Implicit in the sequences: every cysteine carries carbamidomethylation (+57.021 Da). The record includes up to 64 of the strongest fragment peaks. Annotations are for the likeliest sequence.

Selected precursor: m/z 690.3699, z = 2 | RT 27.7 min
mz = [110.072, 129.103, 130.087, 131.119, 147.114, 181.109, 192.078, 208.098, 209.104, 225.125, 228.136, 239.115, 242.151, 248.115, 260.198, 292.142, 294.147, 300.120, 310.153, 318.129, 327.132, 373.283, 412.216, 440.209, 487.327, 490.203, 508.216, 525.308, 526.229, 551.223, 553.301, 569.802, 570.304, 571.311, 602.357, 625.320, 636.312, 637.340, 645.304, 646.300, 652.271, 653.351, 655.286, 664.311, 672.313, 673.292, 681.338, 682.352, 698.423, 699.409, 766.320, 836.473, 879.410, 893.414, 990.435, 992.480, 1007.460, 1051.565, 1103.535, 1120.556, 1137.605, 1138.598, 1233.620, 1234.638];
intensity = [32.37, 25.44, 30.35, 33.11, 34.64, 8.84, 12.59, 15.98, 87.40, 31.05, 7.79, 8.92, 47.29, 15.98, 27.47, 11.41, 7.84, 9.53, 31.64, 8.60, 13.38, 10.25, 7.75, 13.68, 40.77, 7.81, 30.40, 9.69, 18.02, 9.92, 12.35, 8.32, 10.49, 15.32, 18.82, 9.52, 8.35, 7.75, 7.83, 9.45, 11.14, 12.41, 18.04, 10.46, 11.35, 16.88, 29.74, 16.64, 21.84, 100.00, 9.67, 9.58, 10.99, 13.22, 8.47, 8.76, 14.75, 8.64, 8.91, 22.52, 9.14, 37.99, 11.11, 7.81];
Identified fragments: 110.072 -> H immonium; 129.103 -> y1-H2O; 130.087 -> y1-NH3; 147.114 -> y1; 225.125 -> b2-NH3; 228.136 -> NL internal; 242.151 -> b2; 260.198 -> y2; 327.132 -> PN[+0.9840]N internal; 373.283 -> y3; 412.216 -> b4-H2O; 487.327 -> y4; 553.301 -> PN[+0.9840]NLL internal; 569.802 -> y10++; 570.304 -> y10++ 13C; 602.357 -> y5; 625.320 -> y11-NH3++; 664.311 -> b6-NH3; 681.338 -> b6; 699.409 -> y6; 836.473 -> y7; 893.414 -> b8; 990.435 -> b9-NH3; 1007.460 -> b9; 1051.565 -> y9; 1103.535 -> b10-NH3; 1120.556 -> b10; 1138.598 -> y10; 1233.620 -> b11
Best candidate: LQSTNHPN[+0.9840]NLLK
Confidence: very likely, 95%
Monoisotopic mass: 1378.7205 Da; Precursor error: +3.5 ppm; Backbone bonds with an ion: 9 of 11; Protein match: Zinc finger and BTB domain-containing protein 39 (ZBTB39, O15060); Species: Homo sapiens; Residues whose order the peaks leave open: L1-Q2, T4-N5

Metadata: Species of origin: Homo sapiens. The proteins underwent trypsin digestion. The fragmentation method was HCD.